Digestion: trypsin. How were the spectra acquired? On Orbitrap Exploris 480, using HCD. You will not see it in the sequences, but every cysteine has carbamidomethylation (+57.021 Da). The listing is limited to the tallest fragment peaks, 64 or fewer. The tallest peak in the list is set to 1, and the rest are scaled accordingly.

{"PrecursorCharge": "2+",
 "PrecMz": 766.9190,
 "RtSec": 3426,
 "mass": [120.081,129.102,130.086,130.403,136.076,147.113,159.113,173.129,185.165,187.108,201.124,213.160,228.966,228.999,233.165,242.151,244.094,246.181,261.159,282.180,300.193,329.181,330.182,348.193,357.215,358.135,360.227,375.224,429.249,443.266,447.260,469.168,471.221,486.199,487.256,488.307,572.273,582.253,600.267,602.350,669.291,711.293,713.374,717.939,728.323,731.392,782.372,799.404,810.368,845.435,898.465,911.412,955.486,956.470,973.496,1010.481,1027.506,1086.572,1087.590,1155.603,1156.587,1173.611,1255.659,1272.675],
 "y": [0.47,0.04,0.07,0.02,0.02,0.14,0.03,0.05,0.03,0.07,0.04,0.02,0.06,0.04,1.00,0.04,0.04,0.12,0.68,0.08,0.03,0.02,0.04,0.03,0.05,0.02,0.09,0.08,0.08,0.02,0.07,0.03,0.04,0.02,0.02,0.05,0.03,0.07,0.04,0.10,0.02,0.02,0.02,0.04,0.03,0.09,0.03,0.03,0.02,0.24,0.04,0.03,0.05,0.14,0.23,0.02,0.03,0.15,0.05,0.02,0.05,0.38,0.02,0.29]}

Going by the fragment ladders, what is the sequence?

A neutral mass of 1531.823 Da follows from the precursor at m/z 766.9190 with charge 2+.

y-ion ladder, read starting at the C-terminus, from H2O plus a proton (19.018):
y1 147.113: +128.095 = K
y2 246.181: +99.068 = V
y3 375.224: +129.043 = E
y4 488.307: +113.083 = L/I
y5 602.350: +114.043 = N
y6 731.392: +129.042 = E
y7 845.435: +114.043 = N
y8 973.496: +128.061 = Q
y9 1086.572: +113.076 = L/I
y10 1173.611: +87.039 = S
y11 1272.675: +99.064 = V
From: last y ion; to: whole peptide (MH+); difference: 260.16 = a gap, perhaps F + L/I

Stepping through the b ions from the N-terminus, beginning from a proton (1.007):
b2 261.159: +260.152 = a gap, perhaps F + L/I
b3 360.227: +99.068 = V
b4 447.260: +87.033 = S

These steps get as far as <260.152>VSLQNENLEVK, leaving the gaps open. L stands for leucine or isoleucine, which have the same mass.

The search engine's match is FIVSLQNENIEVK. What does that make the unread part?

The gap of 260.152 is FI, calculated 260.152.
Peptide mass: 1531.825 Da (calculated).

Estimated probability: 99%
Fragment assignments: 233.165: a2, 261.159: b2, 120.081: F immonium, 1173.611: y10, 1272.675: y11, 845.435: y7, 973.496: y8, 1086.572: y9, 956.470: y8-17, 147.113: y1, 246.181: y2, 602.350: y5, 731.392: y6, 360.227: b3, 282.180: int(IVS-18), 429.249: b4-18, 375.224: y3, 187.108: int(VS), 447.260: b4, 130.086: y1-17, 173.129: int(SL-28), 357.215: y3-18, 488.307: y4, 1156.587: y10-17, 955.486: y8-18, 201.124: int(SL), 244.094: int(NE), 129.102: y1-18, 242.151: int(LQ), 471.221: int(NENI), 185.165: int(IV-28), 159.113: int(VS-28), 300.193: int(IVS), 1155.603: y10-18, 358.135: int(NEN), 213.160: int(IV), 487.256: y8^2, 329.181: int(SLQ), 1255.659: y11-17